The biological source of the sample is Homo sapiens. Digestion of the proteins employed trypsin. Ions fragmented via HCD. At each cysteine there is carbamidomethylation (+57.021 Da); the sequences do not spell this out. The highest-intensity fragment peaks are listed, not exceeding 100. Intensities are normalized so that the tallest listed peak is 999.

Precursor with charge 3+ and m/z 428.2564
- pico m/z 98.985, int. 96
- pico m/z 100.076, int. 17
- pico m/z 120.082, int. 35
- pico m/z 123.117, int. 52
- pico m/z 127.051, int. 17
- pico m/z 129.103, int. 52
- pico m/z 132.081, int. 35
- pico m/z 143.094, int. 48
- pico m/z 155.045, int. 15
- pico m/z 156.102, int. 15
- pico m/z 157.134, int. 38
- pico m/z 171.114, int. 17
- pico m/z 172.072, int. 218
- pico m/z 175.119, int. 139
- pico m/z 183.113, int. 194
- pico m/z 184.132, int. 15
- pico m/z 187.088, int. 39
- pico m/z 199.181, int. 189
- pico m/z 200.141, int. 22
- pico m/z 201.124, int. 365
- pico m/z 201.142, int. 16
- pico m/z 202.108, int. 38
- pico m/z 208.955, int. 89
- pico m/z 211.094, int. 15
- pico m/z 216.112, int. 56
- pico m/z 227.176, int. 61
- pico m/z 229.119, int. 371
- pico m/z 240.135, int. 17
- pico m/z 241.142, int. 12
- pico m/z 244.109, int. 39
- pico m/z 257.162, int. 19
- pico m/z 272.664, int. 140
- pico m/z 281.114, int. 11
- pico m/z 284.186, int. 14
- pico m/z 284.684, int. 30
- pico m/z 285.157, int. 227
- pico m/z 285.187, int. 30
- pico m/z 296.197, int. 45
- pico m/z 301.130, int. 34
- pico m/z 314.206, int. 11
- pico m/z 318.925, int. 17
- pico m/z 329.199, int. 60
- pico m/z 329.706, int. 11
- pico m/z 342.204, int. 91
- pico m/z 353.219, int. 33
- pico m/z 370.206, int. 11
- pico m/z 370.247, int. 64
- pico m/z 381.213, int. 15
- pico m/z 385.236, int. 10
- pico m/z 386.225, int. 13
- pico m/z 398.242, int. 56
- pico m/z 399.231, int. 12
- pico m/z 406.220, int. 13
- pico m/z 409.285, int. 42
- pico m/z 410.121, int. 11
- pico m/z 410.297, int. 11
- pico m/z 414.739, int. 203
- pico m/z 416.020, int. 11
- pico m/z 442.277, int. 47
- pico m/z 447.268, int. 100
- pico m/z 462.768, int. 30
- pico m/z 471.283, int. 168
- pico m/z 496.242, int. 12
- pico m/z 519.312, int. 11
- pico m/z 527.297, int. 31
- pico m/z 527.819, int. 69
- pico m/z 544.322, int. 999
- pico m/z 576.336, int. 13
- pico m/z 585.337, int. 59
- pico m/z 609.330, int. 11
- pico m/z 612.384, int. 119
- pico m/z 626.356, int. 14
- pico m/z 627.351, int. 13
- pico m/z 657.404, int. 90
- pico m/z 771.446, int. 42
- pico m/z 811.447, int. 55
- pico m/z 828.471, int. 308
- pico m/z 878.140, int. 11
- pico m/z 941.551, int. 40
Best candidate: LDLLGNLPGSKR
Confidence: confident
Calculated mass: 1281.7405 Da; Matched intensity: 71%; Bond coverage: 9 of 11; Species: Homo sapiens; Observed mass: 1281.747 Da
What each peak is: y_5+ at 544.322, b_2+ at 229.119, a_2+ at 201.124, y_8+ at 828.471, internal-LGN at 285.157, internal-GN at 172.072, y_8++ at 414.739, internal-LL-CO at 199.181, y_9++ at 471.283, y_5++ at 272.664, y_1+ at 175.119, y_4+ at 447.268, b_3+ at 342.204, y_6+ at 657.404, y_10++ at 527.819, internal-LL at 227.176, y_11++ at 585.337, internal-LLGN at 398.242, y_8-NH3+ at 811.447, y_7+ at 771.446, y_9+ at 941.551, y_5-NH3+ at 527.297, y_9-NH3++ at 462.768, internal-LG at 171.114, b_6+ at 626.356, y_8-NH3++ at 406.220, y_11-H2O++ at 576.336, y_7++ at 386.225, a_3+ at 314.206, b_6-NH3+ at 609.330, y_10-NH3++ at 519.312